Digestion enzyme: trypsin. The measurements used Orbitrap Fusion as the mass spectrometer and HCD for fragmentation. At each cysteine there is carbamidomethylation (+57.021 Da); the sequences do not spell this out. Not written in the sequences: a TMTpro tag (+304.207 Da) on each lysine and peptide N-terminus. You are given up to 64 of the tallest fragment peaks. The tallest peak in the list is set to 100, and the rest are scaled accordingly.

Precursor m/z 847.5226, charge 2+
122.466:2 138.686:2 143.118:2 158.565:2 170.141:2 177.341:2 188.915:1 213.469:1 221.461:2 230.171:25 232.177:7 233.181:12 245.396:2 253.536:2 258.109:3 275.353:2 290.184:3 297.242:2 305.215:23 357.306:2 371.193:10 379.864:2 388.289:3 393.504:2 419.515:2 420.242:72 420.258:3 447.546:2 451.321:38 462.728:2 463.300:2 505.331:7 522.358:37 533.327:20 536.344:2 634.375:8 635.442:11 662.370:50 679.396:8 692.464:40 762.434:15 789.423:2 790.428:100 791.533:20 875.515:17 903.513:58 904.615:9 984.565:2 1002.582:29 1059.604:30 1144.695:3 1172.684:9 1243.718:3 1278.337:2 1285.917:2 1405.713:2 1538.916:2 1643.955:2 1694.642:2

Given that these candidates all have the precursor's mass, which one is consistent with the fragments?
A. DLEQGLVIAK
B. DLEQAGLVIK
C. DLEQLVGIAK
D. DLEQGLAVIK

C fits best.

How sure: 99%
Explained peaks: 258.109 -> internal EQ | 305.215 -> tag ion | 371.193 -> internal LEQ | 420.242 -> b1 | 451.321 -> y1 | 505.331 -> a2 | 522.358 -> y2 | 533.327 -> b2 | 634.375 -> a3 | 635.442 -> y3 | 662.370 -> b3 | 692.464 -> y4 | 762.434 -> a4 | 790.428 -> b4 | 791.533 -> y5 | 875.515 -> a5 | 903.513 -> b5 | 904.615 -> y6 | 984.565 -> b6-H2O | 1002.582 -> b6 | 1059.604 -> b7 | 1144.695 -> y8-NH3 | 1172.684 -> b8 | 1243.718 -> b9